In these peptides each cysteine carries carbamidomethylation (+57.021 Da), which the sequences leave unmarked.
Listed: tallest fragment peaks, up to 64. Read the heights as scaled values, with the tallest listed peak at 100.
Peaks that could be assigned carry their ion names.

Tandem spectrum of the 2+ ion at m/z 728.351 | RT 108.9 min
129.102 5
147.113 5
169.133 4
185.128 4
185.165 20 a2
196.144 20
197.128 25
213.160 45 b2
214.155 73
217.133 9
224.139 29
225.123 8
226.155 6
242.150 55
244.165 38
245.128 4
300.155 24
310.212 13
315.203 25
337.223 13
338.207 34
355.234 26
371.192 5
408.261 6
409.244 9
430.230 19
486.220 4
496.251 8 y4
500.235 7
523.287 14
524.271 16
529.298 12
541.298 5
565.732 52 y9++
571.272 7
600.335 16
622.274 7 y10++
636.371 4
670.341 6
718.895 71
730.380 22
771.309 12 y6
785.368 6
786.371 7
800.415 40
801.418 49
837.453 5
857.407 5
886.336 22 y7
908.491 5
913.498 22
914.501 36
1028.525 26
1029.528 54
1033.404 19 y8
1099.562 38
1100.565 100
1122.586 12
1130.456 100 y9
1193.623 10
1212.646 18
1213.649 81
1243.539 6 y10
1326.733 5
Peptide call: VLIPFDCDSFSR [almost certain, 99%]
Elemental formula: C65H98N16O20S | Calculated monoisotopic mass: 1454.6864 Da | Share of listed intensity explained: 20% | Backbone bonds with an ion: 6 of 11 | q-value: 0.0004 | Neutral mass: 1454.687 Da | Stretches of unproven order: V1-L2, C7-D8, S9-R12

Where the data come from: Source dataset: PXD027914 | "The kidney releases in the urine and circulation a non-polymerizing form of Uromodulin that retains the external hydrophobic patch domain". Experimental condition: organism: Homo sapiens; method: Orbitrap Fusion Lumos, trypsin digest, EThcD. Digestion was done with trypsin. The technique used to fragment the peptides was HCD.